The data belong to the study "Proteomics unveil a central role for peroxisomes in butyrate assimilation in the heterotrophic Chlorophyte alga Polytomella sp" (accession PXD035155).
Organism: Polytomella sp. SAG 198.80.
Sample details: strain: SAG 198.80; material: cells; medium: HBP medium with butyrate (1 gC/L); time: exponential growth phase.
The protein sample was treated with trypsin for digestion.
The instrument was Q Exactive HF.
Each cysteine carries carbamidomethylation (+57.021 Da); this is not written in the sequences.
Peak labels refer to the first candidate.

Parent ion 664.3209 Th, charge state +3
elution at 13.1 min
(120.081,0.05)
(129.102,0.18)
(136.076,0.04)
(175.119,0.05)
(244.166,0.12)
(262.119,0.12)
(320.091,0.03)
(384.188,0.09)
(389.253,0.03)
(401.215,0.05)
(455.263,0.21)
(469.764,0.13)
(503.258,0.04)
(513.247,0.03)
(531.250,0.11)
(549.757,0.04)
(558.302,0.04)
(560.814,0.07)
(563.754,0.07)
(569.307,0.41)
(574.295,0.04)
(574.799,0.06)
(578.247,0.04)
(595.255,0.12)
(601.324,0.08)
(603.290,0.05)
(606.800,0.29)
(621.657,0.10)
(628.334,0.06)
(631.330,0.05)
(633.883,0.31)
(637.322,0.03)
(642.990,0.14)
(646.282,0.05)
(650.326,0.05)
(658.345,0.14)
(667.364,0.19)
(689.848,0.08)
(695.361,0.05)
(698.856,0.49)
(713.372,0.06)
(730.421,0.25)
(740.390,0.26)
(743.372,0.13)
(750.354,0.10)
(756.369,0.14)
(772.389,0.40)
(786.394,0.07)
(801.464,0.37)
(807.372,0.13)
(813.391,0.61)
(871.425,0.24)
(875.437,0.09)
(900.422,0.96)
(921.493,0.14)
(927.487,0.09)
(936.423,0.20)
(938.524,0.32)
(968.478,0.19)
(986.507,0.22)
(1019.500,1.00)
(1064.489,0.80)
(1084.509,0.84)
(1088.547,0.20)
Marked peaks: y2 +PK 244.17; y4 +PN 455.26; y6 +FK 730.42; y7 +A 801.46; y8 +H 938.52; y8^2 469.76; y11^2 +DM(ox)V 650.33; y12^2 +P 698.86; y13^2 +F 772.39; b3 +DGM(ox) 320.09; b5 +KF 595.26; y1-H2O 129.10; y8-NH3 921.49; y12-H2O^2 689.85; y13-CH4SO^2 740.39; b4-CH4SO 384.19; prec-CH4SO^3 642.99; immonium F 120.08
Top candidate: DGM(ox)KFPDM(ox)VHAFKPNPK
Confidence: 99%
Competing matches: none
Formula: C89H135N23O25S2
Precursor mass error: -1.6 ppm
Backbone bonds with an ion: 9 of 16
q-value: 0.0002
Source protein: catalase (PPAR00522_LOCUS17514, A0A7S0VC05)
Protein positions: 34-50